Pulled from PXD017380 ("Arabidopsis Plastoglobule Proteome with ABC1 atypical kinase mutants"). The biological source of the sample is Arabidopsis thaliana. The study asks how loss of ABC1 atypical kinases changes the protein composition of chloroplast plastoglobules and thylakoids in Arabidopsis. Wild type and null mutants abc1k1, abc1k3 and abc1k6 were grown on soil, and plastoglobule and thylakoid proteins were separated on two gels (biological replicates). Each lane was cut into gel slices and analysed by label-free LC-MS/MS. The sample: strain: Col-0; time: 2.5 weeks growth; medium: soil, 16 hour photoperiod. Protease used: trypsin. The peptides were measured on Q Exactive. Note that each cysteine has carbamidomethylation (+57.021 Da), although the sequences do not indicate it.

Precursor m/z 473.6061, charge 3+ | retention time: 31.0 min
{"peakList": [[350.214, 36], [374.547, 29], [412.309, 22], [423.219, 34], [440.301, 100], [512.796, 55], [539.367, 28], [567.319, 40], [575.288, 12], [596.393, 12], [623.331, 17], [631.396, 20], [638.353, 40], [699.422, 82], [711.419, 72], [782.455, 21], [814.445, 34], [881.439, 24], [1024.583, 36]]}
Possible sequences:
1. SPLPPIDPEAVKR 90%
Modifications: none
Elemental formula: C64H107N17O19
Calculated mass: 1417.7929 Da
Residues the ladder does not order: S1-P4, P5-I6, P8-R13
Peak annotations: y(6)^2+ = 350.214, y(9)^2+ = 512.796, y(6) = 699.422, y(7) = 814.445, y(9) = 1024.583